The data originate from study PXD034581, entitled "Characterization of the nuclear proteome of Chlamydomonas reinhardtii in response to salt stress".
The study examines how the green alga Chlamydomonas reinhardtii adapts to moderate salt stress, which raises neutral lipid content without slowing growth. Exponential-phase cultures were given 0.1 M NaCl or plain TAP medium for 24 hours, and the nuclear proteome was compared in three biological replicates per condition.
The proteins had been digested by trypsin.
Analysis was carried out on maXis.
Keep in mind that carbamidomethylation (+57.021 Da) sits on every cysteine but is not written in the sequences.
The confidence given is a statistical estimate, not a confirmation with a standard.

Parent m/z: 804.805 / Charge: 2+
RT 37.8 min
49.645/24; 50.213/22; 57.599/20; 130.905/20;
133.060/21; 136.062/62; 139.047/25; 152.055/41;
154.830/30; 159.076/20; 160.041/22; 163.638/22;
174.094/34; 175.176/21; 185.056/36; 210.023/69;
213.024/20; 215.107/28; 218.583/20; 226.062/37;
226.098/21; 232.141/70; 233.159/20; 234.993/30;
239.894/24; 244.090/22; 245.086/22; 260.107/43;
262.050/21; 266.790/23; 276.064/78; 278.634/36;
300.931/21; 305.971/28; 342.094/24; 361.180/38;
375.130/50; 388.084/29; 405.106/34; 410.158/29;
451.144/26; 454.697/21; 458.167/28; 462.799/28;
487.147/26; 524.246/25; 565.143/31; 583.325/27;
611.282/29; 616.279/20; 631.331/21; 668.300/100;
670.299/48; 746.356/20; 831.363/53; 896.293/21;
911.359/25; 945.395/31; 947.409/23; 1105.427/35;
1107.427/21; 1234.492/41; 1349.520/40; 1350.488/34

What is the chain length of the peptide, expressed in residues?
Its length is 13 residues.

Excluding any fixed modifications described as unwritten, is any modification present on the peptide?
Negative.

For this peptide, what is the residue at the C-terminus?
Residue: arginine (R).

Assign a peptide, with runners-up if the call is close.
VCDECNYGSYEGR
How sure: 99%

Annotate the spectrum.
668.300 y6
232.141 y2
831.363 y7
375.130 b3
260.107 b2
1234.492 y10
1349.520 y11
361.180 y3
1105.427 y9
405.106 internal-CDE
945.395 y8
611.282 y5
524.246 y4

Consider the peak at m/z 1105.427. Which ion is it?
The peak at m/z 1105.427 belongs to y9, i.e. the last 9 residues (CNYGSYEGR), charge 1+.

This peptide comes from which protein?
PHD finger-like domain-containing protein 5A (CHLRE_05g234648v5, A8JDZ8), residues 45 to 57.

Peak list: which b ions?
b2 and b3.

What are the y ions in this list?
y2, y3, y4, y5, y6, y7, y8, y9, y10 and y11.